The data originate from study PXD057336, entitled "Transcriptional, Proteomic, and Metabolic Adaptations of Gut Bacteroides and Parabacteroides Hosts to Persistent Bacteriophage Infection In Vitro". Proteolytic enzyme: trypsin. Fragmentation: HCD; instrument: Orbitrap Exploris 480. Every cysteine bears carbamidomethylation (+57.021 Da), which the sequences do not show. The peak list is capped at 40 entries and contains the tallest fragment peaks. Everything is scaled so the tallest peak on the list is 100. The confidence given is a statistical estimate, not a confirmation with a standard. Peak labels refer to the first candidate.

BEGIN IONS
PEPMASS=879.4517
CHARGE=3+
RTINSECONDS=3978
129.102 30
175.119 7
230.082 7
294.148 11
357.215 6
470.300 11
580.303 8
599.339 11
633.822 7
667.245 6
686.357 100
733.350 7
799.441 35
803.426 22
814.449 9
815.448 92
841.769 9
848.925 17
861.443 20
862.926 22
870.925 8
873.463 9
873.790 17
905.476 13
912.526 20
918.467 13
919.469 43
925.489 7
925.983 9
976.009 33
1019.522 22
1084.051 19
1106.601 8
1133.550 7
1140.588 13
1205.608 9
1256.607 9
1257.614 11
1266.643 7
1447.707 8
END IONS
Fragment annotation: 686.357 -> y7, 919.469 -> b16^2, 799.441 -> y8, 976.009 -> b17^2, 803.426 -> y22^3, 1019.522 -> y19^2, 862.926 -> b15^2, 861.443 -> y16^2, 912.526 -> y9, 1084.051 -> y20^2, 873.790 -> precursor-NH3^3, 1140.588 -> y21^2, 470.300 -> b4, 599.339 -> b5, 873.463 -> precursor-H2O^3, 925.983 -> y17^2 M+1, 841.769 -> y23^3, 1106.601 -> y11, 175.119 -> y1, 1266.643 -> y12, 925.489 -> y17^2, 633.822 -> y12^2, 357.215 -> b3
Proposed sequence: IDKLEGMKENVICGHLIPAGTGQR 90%
Molecular formula: C112H190N34O35S2 | Bonds covered: 13 of 23 | Measured neutral mass: 2635.333 Da | Order taken from the database: G6-M7, E9-I12, G14-H15, P18-Q23